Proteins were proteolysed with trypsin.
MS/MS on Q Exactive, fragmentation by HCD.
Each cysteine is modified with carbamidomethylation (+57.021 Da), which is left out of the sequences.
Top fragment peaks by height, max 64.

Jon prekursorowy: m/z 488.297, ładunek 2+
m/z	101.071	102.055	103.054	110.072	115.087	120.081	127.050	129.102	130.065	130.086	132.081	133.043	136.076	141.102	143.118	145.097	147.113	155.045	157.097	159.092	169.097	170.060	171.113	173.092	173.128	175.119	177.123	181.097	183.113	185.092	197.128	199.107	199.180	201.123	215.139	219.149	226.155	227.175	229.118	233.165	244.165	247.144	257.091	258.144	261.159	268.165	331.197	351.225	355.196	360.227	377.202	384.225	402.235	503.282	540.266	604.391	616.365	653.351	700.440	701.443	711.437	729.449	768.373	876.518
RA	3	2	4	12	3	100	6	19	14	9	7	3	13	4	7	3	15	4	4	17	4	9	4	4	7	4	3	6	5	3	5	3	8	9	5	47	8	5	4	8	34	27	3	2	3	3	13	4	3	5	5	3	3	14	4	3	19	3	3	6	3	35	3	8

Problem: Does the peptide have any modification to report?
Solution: None to report.

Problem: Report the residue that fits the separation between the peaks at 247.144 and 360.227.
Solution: Taking the difference yields 113.083, in agreement with leucine or isoleucine (L/I), residue mass 113.084.

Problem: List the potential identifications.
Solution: VFLLTASPK
Assignment confidence: near certain

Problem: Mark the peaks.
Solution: imm F 120.081 | a2 219.149 | y7 729.449 | y2 244.165 | b2 247.144 | y1-H2O 129.102 | y6 616.365 | y1 147.113 | y5 503.282 | y3 331.197 | y1-NH3 130.086 | internal LL-CO 199.180 | internal FL-CO 233.165 | y2-H2O 226.155 | y8 876.518 | internal LT 215.139 | internal LT-H2O 197.128 | internal LL 227.175 | b3 360.227 | internal SP-CO 157.097 | internal TA 173.092 | y4 402.235 | internal TA-CO 145.097 | y7-H2O 711.437 | internal FL 261.159 | y4-H2O 384.225 | internal SP 185.092

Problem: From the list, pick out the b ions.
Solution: b2 and b3.

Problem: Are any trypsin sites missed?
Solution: No.